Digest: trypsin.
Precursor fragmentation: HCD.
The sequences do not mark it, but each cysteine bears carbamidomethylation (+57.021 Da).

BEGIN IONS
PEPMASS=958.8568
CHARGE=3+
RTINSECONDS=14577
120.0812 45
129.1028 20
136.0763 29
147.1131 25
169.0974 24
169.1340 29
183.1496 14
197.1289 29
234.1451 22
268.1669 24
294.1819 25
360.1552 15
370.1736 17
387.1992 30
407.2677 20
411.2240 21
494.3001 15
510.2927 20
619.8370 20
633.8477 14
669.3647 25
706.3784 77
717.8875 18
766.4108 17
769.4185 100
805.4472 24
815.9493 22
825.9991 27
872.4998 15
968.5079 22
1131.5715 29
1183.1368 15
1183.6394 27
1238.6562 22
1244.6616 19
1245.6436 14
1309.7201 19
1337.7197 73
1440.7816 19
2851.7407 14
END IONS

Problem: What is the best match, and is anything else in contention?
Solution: VPALEPFRVEQAPPVIYYVPDFISK (prob. 99%)

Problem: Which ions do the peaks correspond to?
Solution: 120.0812 -> F immonium, 129.1028 -> y1-H2O, 136.0763 -> Y immonium, 147.1131 -> y1, 169.0974 -> int PA, 169.1340 -> a2, 197.1289 -> b2, 234.1451 -> y2, 268.1669 -> b3, 294.1819 -> int PPV, 360.1552 -> int PDF, 407.2677 -> int PPVI, 411.2240 -> int PALE, 494.3001 -> y4, 510.2927 -> b5, 633.8477 -> b11^2, 669.3647 -> b12^2, 706.3784 -> y6, 717.8875 -> b13^2, 766.4108 -> b14^2, 769.4185 -> y13^2, 805.4472 -> y7, 815.9493 -> b15^2, 872.4998 -> b16^2, 968.5079 -> y8, 1131.5715 -> y9, 1183.1368 -> y20^2, 1183.6394 -> y20^2 M+1, 1238.6562 -> y21-H2O^2, 1244.6616 -> y10, 1309.7201 -> a12, 1337.7197 -> b12, 1440.7816 -> y12